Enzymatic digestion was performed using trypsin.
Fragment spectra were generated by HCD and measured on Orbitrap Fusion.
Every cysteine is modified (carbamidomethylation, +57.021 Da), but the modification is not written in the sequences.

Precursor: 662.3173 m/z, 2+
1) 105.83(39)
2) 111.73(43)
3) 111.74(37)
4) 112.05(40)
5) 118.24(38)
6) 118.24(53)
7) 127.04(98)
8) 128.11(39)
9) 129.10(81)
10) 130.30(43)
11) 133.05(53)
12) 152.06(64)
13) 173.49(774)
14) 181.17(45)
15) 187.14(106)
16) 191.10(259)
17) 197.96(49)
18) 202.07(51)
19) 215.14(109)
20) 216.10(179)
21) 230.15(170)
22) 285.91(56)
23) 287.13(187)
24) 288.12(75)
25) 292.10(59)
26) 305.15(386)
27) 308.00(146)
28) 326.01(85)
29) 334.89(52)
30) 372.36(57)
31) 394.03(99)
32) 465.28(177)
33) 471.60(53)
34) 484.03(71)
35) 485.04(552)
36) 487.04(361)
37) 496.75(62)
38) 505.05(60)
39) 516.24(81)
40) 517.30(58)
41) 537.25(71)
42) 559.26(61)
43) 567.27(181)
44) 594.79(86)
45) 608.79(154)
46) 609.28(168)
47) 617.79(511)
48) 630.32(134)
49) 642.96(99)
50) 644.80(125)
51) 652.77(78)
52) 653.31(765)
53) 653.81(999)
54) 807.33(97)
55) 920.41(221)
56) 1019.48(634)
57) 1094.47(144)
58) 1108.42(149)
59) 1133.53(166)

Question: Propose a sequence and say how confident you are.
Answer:
* TKNGDSGM[+15.9949]LVNTA, probability 99%

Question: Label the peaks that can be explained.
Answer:
m/z 653.81: prec-NH3 2+
m/z 653.31: prec-H2O 2+
m/z 1019.48: b10
m/z 617.79: b12 2+
m/z 305.15: y3
m/z 191.10: y2
m/z 920.41: b9
m/z 287.13: y3-H2O
m/z 567.27: b11 2+
m/z 216.10: internal NT
m/z 230.15: b2
m/z 609.28: b12-NH3 2+
m/z 1133.53: b11
m/z 608.79: b12-H2O 2+
m/z 1094.47: y11
m/z 630.32: prec-CH4SO 2+
m/z 807.33: b8
m/z 516.24: b5
m/z 288.12: y3-NH3
m/z 517.30: y5